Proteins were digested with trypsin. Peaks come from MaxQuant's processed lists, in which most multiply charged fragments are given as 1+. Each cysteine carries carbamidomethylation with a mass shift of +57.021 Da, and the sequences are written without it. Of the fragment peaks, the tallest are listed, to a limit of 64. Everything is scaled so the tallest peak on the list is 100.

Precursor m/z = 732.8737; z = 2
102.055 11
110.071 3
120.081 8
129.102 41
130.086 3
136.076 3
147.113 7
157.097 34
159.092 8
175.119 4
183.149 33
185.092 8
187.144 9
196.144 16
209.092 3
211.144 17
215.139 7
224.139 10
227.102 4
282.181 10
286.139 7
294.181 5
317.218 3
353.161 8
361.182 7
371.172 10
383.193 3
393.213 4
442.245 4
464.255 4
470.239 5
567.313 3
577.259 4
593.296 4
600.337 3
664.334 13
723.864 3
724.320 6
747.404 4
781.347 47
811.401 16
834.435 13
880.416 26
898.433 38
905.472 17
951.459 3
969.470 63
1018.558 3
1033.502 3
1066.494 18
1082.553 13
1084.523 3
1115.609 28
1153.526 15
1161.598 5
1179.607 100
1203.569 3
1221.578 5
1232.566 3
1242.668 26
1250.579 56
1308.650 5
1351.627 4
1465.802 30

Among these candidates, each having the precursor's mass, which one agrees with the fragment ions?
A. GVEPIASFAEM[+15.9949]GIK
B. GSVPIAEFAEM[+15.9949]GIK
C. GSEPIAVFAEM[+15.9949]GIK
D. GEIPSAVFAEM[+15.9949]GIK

The answer is A, GVEPIASFAEM[+15.9949]GIK.

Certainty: firm, 99%
Ions assigned: {"102.055": "Imm-E", "120.081": "Imm-F", "129.102": "a2", "130.086": "y1-NH3", "147.113": "y1", "157.097": "b2", "183.149": "PI-CO internal", "209.092": "EP-H2O internal", "211.144": "PI internal", "227.102": "EP internal", "282.181": "PIA internal", "286.139": "b3", "317.218": "y3", "383.193": "b4", "464.255": "y4", "567.313": "b6", "593.296": "y5", "600.337": "y6-CH4SO", "664.334": "y6", "723.864": "prec-H2O++", "747.404": "y7-CH4SO", "811.401": "y7", "834.435": "y8-CH4SO", "880.416": "y8-H2O", "898.433": "y8", "905.472": "y9-CH4SO", "951.459": "y9-H2O", "969.470": "y9", "1018.558": "y10-CH4SO", "1082.553": "y10", "1084.523": "b11-CH4SO", "1115.609": "y11-CH4SO", "1161.598": "y11-H2O", "1179.607": "y11", "1308.650": "y12"}